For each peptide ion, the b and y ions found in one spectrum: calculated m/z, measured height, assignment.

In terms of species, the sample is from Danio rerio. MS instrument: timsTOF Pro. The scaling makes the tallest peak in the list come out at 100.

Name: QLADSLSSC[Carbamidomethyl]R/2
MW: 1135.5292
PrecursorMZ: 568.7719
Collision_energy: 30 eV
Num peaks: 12
242.1499 24 b(2)
313.1870 4 b(3)
335.1496 10 y(2)
422.1816 41 y(3)
509.2137 100 y(4)
515.2460 3 b(5)
622.2977 46 y(5)
709.3298 62 y(6)
715.3621 10 b(7)
824.3567 23 y(7)
895.3938 66 y(8)
1008.4778 9 y(9)

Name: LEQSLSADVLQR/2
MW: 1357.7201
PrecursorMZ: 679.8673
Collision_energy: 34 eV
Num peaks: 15
243.1339 12 b(2)
303.1775 79 y(2)
371.1925 100 b(3)
416.2616 58 y(3)
458.2245 27 b(4)
515.3300 76 y(4)
571.3086 24 b(5)
630.3569 25 y(5)
658.3406 40 b(6)
701.3940 91 y(6)
788.4261 71 y(7)
901.5101 47 y(8)
988.5422 58 y(9)
1116.6007 23 y(10)
1245.6433 11 y(11)

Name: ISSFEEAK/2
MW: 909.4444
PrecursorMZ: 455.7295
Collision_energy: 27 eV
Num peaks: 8
201.1234 47 b(2)
347.1925 35 y(3)
435.2238 57 b(4)
476.2351 43 y(4)
564.2664 100 b(5)
623.3035 48 y(5)
710.3356 72 y(6)
797.3676 45 y(7)

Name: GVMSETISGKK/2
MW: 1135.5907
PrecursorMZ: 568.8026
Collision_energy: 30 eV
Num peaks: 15
275.2078 5 y(2)
288.1376 8 b(3)
332.2292 40 y(3)
375.1697 6 b(4)
419.2613 42 y(4)
504.2122 24 b(5)
532.3453 48 y(5)
605.2599 26 b(6)
633.3930 48 y(6)
718.3440 11 b(7)
762.4356 70 y(7)
805.3760 12 b(8)
849.4677 100 y(8)
980.5081 78 y(9)
990.4924 7 b(10)

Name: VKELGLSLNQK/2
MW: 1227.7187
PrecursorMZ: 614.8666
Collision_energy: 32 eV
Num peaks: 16
228.1707 39 b(2)
275.1714 43 y(2)
357.2133 84 b(3)
389.2143 100 y(3)
470.2973 25 b(4)
502.2984 41 y(4)
527.3188 10 b(5)
589.3304 38 y(5)
640.4028 10 b(6)
702.4145 48 y(6)
727.4349 17 b(7)
759.4359 57 y(7)
840.5189 7 b(8)
872.5200 47 y(8)
954.5618 7 b(9)
1001.5626 9 y(9)

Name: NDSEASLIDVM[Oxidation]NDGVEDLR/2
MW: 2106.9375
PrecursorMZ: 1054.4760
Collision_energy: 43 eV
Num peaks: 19
288.2030 65 y(2)
317.1092 58 b(3)
403.2299 32 y(3)
446.1518 13 b(4)
517.1889 77 b(5)
532.2725 77 y(4)
604.2209 67 b(6)
688.3624 99 y(6)
717.3050 14 b(7)
803.3893 100 y(7)
830.3890 78 b(8)
917.4323 42 y(8)
945.4160 39 b(9)
1044.4844 29 b(10)
1064.4677 70 y(9)
1163.5361 30 y(10)
1191.5198 30 b(11)
1278.5631 42 y(11)
1391.6471 13 y(12)

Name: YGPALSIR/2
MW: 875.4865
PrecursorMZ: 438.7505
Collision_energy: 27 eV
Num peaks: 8
288.2030 25 y(2)
318.1448 39 b(3)
375.2350 47 y(3)
389.1819 25 b(4)
488.3191 100 y(4)
559.3562 68 y(5)
656.4090 66 y(6)
713.4304 31 y(7)

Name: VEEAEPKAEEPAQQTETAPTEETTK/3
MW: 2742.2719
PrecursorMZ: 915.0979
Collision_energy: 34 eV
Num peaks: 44
229.1183 66 b(2)
349.2082 100 y(3)
358.1609 38 b(3)
403.2005 64 y(7)(2+)
429.1980 71 b(4)
438.7191 69 y(8)(2+)
478.2508 50 y(4)
558.2406 59 b(5)
604.2881 26 y(11)(2+)
605.2853 83 b(11)(2+)
607.2933 73 y(5)
640.8039 73 b(12)(2+)
655.2933 48 b(6)
668.3174 55 y(12)(2+)
704.8332 100 b(13)(2+)
732.3466 64 y(13)(2+)
768.8625 62 b(14)(2+)
783.3883 41 b(7)
805.3938 88 y(7)
816.3916 65 y(15)(2+)
819.3863 51 b(15)(2+)
854.4254 43 b(8)
876.4309 50 y(8)
880.9129 79 y(16)(2+)
883.9076 46 b(16)(2+)
934.4315 64 b(17)(2+)
969.9500 56 b(18)(2+)
977.4786 35 y(9)
980.9528 62 y(18)(2+)
983.4680 46 b(9)
1093.5266 59 y(20)(2+)
1106.5211 25 y(10)
1112.5106 26 b(10)
1133.5215 59 b(21)(2+)
1158.0479 66 y(21)(2+)
1193.5664 50 y(22)(2+)
1198.0428 14 b(22)(2+)
1207.5688 12 y(11)
1209.5634 50 b(11)
1248.5667 52 b(23)(2+)
1258.0878 73 y(23)(2+)
1280.6005 12 b(12)
1299.0905 29 b(24)(2+)
1335.6274 14 y(12)

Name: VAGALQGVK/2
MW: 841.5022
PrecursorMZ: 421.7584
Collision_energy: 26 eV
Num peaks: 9
299.1714 30 b(4)
303.2027 36 y(3)
412.2554 29 b(5)
431.2613 39 y(4)
544.3453 40 y(5)
597.3355 12 b(7)
615.3824 30 y(6)
672.4039 52 y(7)
743.4410 100 y(8)

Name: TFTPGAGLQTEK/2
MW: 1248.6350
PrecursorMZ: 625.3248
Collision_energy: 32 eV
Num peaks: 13
249.1234 52 b(2)
276.1554 28 y(2)
350.1711 75 b(3)
377.2031 45 y(3)
505.2617 52 y(4)
575.2824 6 b(6)
618.3457 26 y(5)
675.3672 13 y(6)
745.3879 8 b(8)
746.4043 25 y(7)
803.4258 30 y(8)
900.4785 100 y(9)
1001.5262 49 y(10)

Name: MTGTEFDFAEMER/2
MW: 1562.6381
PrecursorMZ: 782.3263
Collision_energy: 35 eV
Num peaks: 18
233.0954 100 b(2)
290.1169 51 b(3)
304.1616 64 y(2)
391.1646 54 b(4)
435.2020 70 y(3)
520.2072 21 b(5)
564.2446 83 y(4)
635.2817 32 y(5)
667.2756 65 b(6)
782.3026 29 b(7)
782.3502 92 y(6)
897.3771 77 y(7)
929.3710 42 b(8)
1044.4456 25 y(8)
1129.4507 33 b(10)
1173.4882 46 y(9)
1274.5358 25 y(10)
1331.5573 31 y(11)